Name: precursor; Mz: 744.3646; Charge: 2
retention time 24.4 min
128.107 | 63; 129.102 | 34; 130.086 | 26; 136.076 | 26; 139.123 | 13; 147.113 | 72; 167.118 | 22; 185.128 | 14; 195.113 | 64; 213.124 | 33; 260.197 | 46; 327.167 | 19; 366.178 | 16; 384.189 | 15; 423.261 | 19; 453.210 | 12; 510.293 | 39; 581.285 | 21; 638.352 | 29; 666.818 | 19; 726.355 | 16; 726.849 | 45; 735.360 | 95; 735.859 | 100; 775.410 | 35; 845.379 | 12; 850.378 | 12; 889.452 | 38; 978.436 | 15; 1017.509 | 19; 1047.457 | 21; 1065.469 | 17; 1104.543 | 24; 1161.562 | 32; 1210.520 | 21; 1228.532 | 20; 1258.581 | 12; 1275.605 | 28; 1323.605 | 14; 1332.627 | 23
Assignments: y1+ (147.11); y2+ (260.20); y3+ (423.26); y4+ (510.29); y5+ (638.35); y6+ (775.41); y7+ (889.45); y8+ (1017.51); y9+ (1104.54); y10+ (1161.56); y10++ (581.29); y11+ (1275.61); y12+ (1332.63); y12++ (666.82); b2+ (213.12); b3+ (327.17); b4+ (384.19); b8+ (850.38); b9+ (978.44); b10+ (1065.47); b11+ (1228.53); y1-H2O+ (129.10); y1-NH3+ (130.09); y11-NH3+ (1258.58); b2-H2O+ (195.11); b4-H2O+ (366.18); b5-H2O+ (453.21); b10-H2O+ (1047.46); b11-H2O+ (1210.52); b12-H2O+ (1323.61); a1+ (128.11); a2+ (185.13); precursor-H2O++ (735.36); precursor-NH3++ (735.86); imm(Y) (136.08)
Putative peptide: (ac)-LGNGSQNHQSYLK (85%)
Mods: acetylation on the N-terminus
Calculated mass: 1486.7165 Da
Precursor mass error: -1.2 ppm
Bond coverage: 12 of 12
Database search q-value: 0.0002
Stretches of unproven order: none

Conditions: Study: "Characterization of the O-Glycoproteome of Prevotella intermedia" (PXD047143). The material is from Prevotella intermedia ATCC 25611 = DSM 20706. Recorded for this sample: strain: ATCC 25611. The sample was digested using trypsin. Data acquired on Orbitrap Fusion Lumos.